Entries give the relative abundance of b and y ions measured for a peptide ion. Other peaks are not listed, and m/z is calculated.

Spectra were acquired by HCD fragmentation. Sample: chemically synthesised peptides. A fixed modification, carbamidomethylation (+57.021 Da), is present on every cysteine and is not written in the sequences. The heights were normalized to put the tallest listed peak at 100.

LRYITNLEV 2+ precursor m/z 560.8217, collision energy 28
118.086 ... 20 (y1+)
247.129 ... 8 (y2+)
270.192 ... 4 (b2+)
324.197 ... 1 (b5++)
360.213 ... 3 (y3+)
381.219 ... 9 (b6++)
433.256 ... 2 (b3+)
437.761 ... 14 (b7++)
502.282 ... 3 (b8++)
546.340 ... 17 (b4+)
647.388 ... 12 (b5+)
761.430 ... 100 (b6+)
874.515 ... 93 (b7+)
1003.557 ... 53 (b8+)

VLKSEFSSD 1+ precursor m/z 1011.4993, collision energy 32
213.160 ... 27 (b2+)
221.077 ... 15 (y2+)
308.109 ... 18 (y3+)
341.255 ... 31 (b3+)
428.287 ... 90 (b4+)
455.177 ... 19 (y4+)
557.329 ... 65 (b5+)
671.252 ... 10 (y6+)
704.398 ... 58 (b6+)
791.430 ... 24 (b7+)
799.347 ... 100 (y7+)
878.462 ... 13 (b8+)
912.431 ... 18 (y8+)

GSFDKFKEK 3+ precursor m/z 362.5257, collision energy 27
145.061 ... 20 (b2+)
147.113 ... 18 (y1+)
276.155 ... 9 (y2+)
340.211 ... 21 (y5++)
397.724 ... 47 (y6++)
404.250 ... 9 (y3+)
470.232 ... 3 (b8++)
471.258 ... 100 (y7++)
514.774 ... 13 (y8++)
551.319 ... 22 (y4+)
679.414 ... 12 (y5+)
794.441 ... 12 (y6+)

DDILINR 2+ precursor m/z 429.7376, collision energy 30
175.119 ... 22 (y1+)
231.061 ... 19 (b2+)
289.162 ... 13 (y2+)
344.145 ... 13 (b3+)
402.246 ... 57 (y3+)
515.330 ... 100 (y4+)
628.414 ... 25 (y5+)
743.441 ... 1 (y6+)

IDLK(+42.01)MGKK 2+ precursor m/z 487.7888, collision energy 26
147.113 ... 23 (y1+)
229.118 ... 42 (b2+)
275.208 ... 7 (y2+)
332.229 ... 15 (y3+)
342.202 ... 7 (b3+)
373.733 ... 83 (y6++)
431.247 ... 49 (y7++)
463.270 ... 29 (y4+)
512.308 ... 10 (b4+)
633.375 ... 48 (y5+)
643.348 ... 4 (b5+)
700.370 ... 2 (b6+)
746.459 ... 77 (y6+)
828.465 ... 4 (b7+)
861.486 ... 100 (y7+)

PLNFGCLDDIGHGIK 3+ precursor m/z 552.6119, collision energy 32
147.113 ... 65 (y1+)
211.144 ... 100 (b2+)
260.197 ... 13 (y2+)
312.695 ... 11 (y6++)
317.218 ... 23 (y3+)
325.187 ... 43 (b3+)
427.722 ... 9 (y8++)
454.277 ... 18 (y4+)
472.255 ... 11 (b4+)
484.264 ... 17 (y9++)
511.299 ... 73 (y5+)
529.277 ... 13 (b5+)
592.790 ... 15 (y11++)
624.383 ... 26 (y6+)
666.324 ... 20 (y12++)
689.308 ... 18 (b6+)
723.346 ... 53 (y13++)
739.410 ... 37 (y7+)
779.888 ... 17 (y14++)
854.437 ... 62 (y8+)
967.521 ... 29 (y9+)
1032.446 ... 19 (b9+)
1184.573 ... 24 (y11+)

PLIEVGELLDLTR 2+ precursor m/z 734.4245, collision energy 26
175.119 ... 5 (y1+)
211.144 ... 62 (b2+)
276.167 ... 6 (y2+)
324.228 ... 32 (b3+)
389.251 ... 11 (y3+)
453.271 ... 53 (b4+)
504.278 ... 19 (y4+)
508.293 ... 1 (y9++)
552.339 ... 47 (b5+)
609.361 ... 7 (b6+)
617.362 ... 20 (y5+)
629.356 ... 9 (y11++)
685.898 ... 2 (y12++)
730.446 ... 16 (y6+)
738.403 ... 10 (b7+)
851.487 ... 11 (b8+)
859.488 ... 15 (y7+)
916.510 ... 100 (y8+)
964.571 ... 7 (b9+)
1015.578 ... 42 (y9+)
1079.598 ... 5 (b10+)
1144.621 ... 46 (y10+)
1192.682 ... 2 (b11+)
1257.705 ... 38 (y11+)
1293.730 ... 1 (b12+)
1370.789 ... 5 (y12+)